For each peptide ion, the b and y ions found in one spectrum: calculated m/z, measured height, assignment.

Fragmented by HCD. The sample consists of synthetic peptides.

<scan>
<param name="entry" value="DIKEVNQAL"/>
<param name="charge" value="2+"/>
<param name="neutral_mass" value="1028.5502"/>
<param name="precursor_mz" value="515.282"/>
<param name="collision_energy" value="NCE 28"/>
<MZ>132.10 203.14 229.12 331.20 350.19 357.21 414.22 445.24 449.74 486.26 585.32 673.35 699.37 801.45 827.43 898.46</MZ>
<height>73 72 59 7 67 18 100 12 23 23 55 1 77 55 84 31</height>
<label>"y1+" "y2+" "b2+" "y3+" "b6++" "b3+" "b7++" "y4+" "b8++" "b4+" "b5+" "y6+" "b6+" "y7+" "b7+" "b8+"</label>
</scan>

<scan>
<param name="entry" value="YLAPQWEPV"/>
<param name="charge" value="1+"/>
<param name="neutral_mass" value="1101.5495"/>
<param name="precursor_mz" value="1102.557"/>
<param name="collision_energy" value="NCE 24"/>
<MZ>215.14 530.26 573.30 755.37 759.38 826.41 888.43 985.48</MZ>
<height>3 1 6 59 18 14 100 2</height>
<label>"y2+" "y4+" "b5+" "y6+" "b6+" "y7+" "b7+" "b8+"</label>
</scan>

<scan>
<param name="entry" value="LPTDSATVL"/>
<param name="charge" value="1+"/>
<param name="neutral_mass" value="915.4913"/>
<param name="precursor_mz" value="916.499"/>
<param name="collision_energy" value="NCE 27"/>
<MZ>211.14 312.19 427.22 514.25 585.29 686.34 706.36 785.40 803.41</MZ>
<height>6 6 26 21 48 63 1 100 18</height>
<label>"b2+" "b3+" "b4+" "b5+" "b6+" "b7+" "y7+" "b8+" "y8+"</label>
</scan>

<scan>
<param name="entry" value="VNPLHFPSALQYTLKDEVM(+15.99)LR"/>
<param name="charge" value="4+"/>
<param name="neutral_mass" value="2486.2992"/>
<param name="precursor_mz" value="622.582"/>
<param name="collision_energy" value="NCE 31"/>
<MZ>175.12 214.12 288.20 311.17 354.70 435.24 446.74 453.74 510.28 534.31 560.81 561.31 593.98 642.34 663.35 684.36 688.69 706.37 708.38 726.39 758.74 762.91 778.38 791.42 796.75 798.43 805.44 841.94 890.47 906.47 963.50 964.00 977.51 1019.56 1032.53 1120.60 1283.67 1411.72</MZ>
<height>12 58 5 2 2 5 1 11 8 6 13 15 11 32 11 5 38 21 10 6 55 14 31 8 13 13 6 13 100 21 4 44 2 11 14 10 7 2</height>
<label>"y1+" "b2+" "y2+" "b3+" "b6++" "y3+" "b8++" "y7++" "y8++" "y4+" "y9++" "b5+" "y15+++" "y10++" "y5+" "b12++" "y17+++" "y11++" "b6+" "y18+++" "y19+++" "y12++" "y6+" "b14++" "y20+++" "y13++" "b7+" "y14++" "y15++" "y7+" "b9+" "y16++" "b17++" "y8+" "y17++" "y9+" "y10+" "y11+"</label>
</scan>

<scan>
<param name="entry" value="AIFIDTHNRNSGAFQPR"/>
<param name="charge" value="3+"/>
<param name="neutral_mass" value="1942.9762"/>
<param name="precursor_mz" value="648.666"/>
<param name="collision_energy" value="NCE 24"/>
<MZ>185.13 332.20 573.79 642.32 692.85 750.36 806.90 880.43</MZ>
<height>27 27 18 18 36 73 45 100</height>
<label>"b2+" "b3+" "y10++" "y11++" "y12++" "y13++" "y14++" "y15++"</label>
</scan>

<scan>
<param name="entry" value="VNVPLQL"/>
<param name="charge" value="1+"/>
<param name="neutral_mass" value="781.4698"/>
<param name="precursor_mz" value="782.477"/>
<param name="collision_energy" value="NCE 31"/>
<MZ>214.12 260.16 313.19 373.24 410.24 470.30 523.32 569.37 651.38</MZ>
<height>44 41 16 6 5 100 3 12 3</height>
<label>"b2+" "y2+" "b3+" "y3+" "b4+" "y4+" "b5+" "y5+" "b6+"</label>
</scan>

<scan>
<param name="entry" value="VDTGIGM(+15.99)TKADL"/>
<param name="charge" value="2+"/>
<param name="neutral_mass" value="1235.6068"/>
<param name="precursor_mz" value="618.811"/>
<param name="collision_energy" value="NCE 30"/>
<MZ>132.10 215.10 247.13 316.15 318.17 373.17 376.19 432.73 461.24 486.26 511.76 543.28 547.31 553.26 694.34 751.37 864.45 921.47 990.49 1022.52 1105.52 1137.55</MZ>
<height>18 61 16 13 2 21 21 8 3 13 26 3 21 6 15 100 16 30 5 19 5 13</height>
<label>"y1+" "b2+" "y2+" "b3+" "y3+" "b4+" "y7++" "y8++" "y9++" "b5+" "y10++" "b6+" "y5+" "b11++" "y6+" "y7+" "y8+" "y9+" "b10+" "y10+" "b11+" "y11+"</label>
</scan>

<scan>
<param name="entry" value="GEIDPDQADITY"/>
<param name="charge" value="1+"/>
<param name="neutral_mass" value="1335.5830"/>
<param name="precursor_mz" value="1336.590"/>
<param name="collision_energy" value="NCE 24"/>
<MZ>415.18 512.24 627.26 710.34 755.32 826.36 922.42 941.38 1037.44 1054.47 1150.53 1155.52</MZ>
<height>1 1 1 7 32 34 51 32 19 100 5 51</height>
<label>"b4+" "b5+" "b6+" "y6+" "b7+" "b8+" "y8+" "b9+" "y9+" "b10+" "y10+" "b11+"</label>
</scan>

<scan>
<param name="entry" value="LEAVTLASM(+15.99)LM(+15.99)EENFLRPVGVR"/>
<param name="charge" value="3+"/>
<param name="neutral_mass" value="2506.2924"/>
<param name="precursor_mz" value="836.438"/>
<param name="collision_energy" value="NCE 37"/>
<MZ>175.12 243.13 314.17 331.21 398.76 413.24 514.29 527.33 529.32 593.84 658.36 731.88 785.44 788.42 861.94 905.45 940.97 997.51 1048.04 1057.63 1186.67</MZ>
<height>26 100 66 5 1 4 3 25 14 12 8 3 3 4 1 4 7 2 2 3 2</height>
<label>"y1+" "b2+" "b3+" "y3+" "y7++" "b4+" "b5+" "y5+" "y9++" "y10++" "y11++" "y12++" "b8+" "y13++" "y14++" "y15++" "y16++" "y17++" "y18++" "y9+" "y10+"</label>
</scan>

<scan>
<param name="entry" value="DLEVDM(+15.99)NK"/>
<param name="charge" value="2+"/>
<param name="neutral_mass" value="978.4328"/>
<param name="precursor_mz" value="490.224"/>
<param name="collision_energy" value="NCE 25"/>
<MZ>147.11 229.12 261.16 358.16 376.17 408.19 432.71 457.23 523.22 622.29 751.33</MZ>
<height>1 53 3 26 2 7 2 3 33 65 100</height>
<label>"y1+" "b2+" "y2+" "b3+" "y6++" "y3+" "y7++" "b4+" "y4+" "y5+" "y6+"</label>
</scan>

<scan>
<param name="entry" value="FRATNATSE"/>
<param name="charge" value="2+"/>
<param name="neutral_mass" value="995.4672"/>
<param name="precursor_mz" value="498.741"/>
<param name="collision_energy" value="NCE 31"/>
<MZ>148.06 235.09 295.66 304.18 331.17 336.14 381.70 476.26 590.30 661.34 762.39 849.42</MZ>
<height>62 100 2 2 4 7 6 5 21 52 66 23</height>
<label>"y1+" "y2+" "b5++" "b2+" "b6++" "y3+" "b7++" "b4+" "b5+" "b6+" "b7+" "b8+"</label>
</scan>

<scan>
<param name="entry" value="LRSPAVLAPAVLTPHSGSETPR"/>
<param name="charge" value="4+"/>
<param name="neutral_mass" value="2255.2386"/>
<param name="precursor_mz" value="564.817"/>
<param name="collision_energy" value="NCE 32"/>
<MZ>175.12 312.70 369.24 373.22 404.76 435.71 483.59 484.23 525.31 534.76 589.29 591.30 624.38 640.83 646.32 676.35 724.88 733.35 737.47 760.40 808.50 870.41 967.46 1068.51 1181.59</MZ>
<height>18 11 16 4 7 18 50 44 29 17 3 17 99 27 17 30 66 26 52 12 62 9 100 24 13</height>
<label>"y1+" "b6++" "b7++" "y3+" "b8++" "y8++" "y14+++" "y9++" "b5+" "y10++" "y5+" "y11++" "b6+" "y12++" "y6+" "y13++" "y14++" "y7+" "b7+" "y15++" "b8+" "y8+" "y9+" "y10+" "y11+"</label>
</scan>

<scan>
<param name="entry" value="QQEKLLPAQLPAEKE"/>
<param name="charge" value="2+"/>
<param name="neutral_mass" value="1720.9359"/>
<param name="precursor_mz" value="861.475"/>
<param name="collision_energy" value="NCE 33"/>
<MZ>257.12 276.16 386.17 405.20 476.24 514.26 518.79 573.29 627.35 668.90 686.37 740.43 814.43 885.47 908.52 982.52 1036.58 1095.60 1149.66 1208.69 1336.78 1465.83</MZ>
<height>10 28 8 10 6 3 2 100 10 2 16 19 4 4 3 69 5 19 8 9 6 6</height>
<label>"b2+" "y2+" "b3+" "y3+" "y4+" "b4+" "b9++" "y5+" "b5+" "y12++" "y6+" "b6+" "y7+" "y8+" "b8+" "y9+" "b9+" "y10+" "b10+" "y11+" "y12+" "y13+"</label>
</scan>